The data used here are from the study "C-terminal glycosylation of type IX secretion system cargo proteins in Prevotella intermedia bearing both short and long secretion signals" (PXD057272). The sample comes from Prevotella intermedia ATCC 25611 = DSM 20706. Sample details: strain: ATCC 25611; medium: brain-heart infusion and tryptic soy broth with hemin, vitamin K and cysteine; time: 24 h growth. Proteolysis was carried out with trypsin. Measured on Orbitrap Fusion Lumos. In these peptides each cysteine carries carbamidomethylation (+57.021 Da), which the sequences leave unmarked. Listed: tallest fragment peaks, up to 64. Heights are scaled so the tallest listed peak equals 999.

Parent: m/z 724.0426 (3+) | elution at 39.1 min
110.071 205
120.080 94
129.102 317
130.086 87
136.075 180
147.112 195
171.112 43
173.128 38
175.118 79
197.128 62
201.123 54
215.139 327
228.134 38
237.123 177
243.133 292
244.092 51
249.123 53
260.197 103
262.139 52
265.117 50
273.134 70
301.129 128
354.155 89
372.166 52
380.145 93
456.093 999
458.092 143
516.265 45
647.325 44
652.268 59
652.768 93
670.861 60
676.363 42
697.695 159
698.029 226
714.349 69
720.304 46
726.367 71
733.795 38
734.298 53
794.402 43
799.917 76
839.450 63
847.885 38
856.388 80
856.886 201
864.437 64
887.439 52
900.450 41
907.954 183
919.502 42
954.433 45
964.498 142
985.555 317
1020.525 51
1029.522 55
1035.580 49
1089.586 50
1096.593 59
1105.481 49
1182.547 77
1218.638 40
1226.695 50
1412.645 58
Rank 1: LELSENEELQPKLEEEIK
Confidence: near certain, 99%
Precursor mass error: +0.3 ppm | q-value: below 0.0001 | Protein's organism: Prevotella intermedia | Stretches of unproven order: L1-E2, N6-E8, L9-Q10, P11-L13
Identified fragments:
110.071 205 none
120.080 94 none
129.102 317 y(1)-18
130.086 87 y(1)-17
136.075 180 none
147.112 195 y(1)
171.112 43 none
173.128 38 none
175.118 79 none
197.128 62 none
201.123 54 none
215.139 327 a(2)
228.134 38 none
237.123 177 none
243.133 292 b(2)
244.092 51 none
249.123 53 none
260.197 103 y(2)
262.139 52 none
265.117 50 none
273.134 70 none
301.129 128 none
354.155 89 none
372.166 52 none
380.145 93 none
456.093 999 none
458.092 143 none
516.265 45 none
647.325 44 y(5)
652.268 59 none
652.768 93 none
670.861 60 none
676.363 42 none
697.695 159 none
698.029 226 none
714.349 69 none
720.304 46 none
726.367 71 int(PKLEEE)
733.795 38 none
734.298 53 none
794.402 43 none
799.917 76 y(13)(2+)
839.450 63 none
847.885 38 none
856.388 80 none
856.886 201 none
864.437 64 y(14)(2+)
887.439 52 none
900.450 41 none
907.954 183 y(15)(2+)
919.502 42 none
954.433 45 none
964.498 142 y(16)(2+)
985.555 317 y(8)
1020.525 51 none
1029.522 55 none
1035.580 49 none
1089.586 50 none
1096.593 59 y(9)-17
1105.481 49 none
1182.547 77 none
1218.638 40 none
1226.695 50 y(10)
1412.645 58 none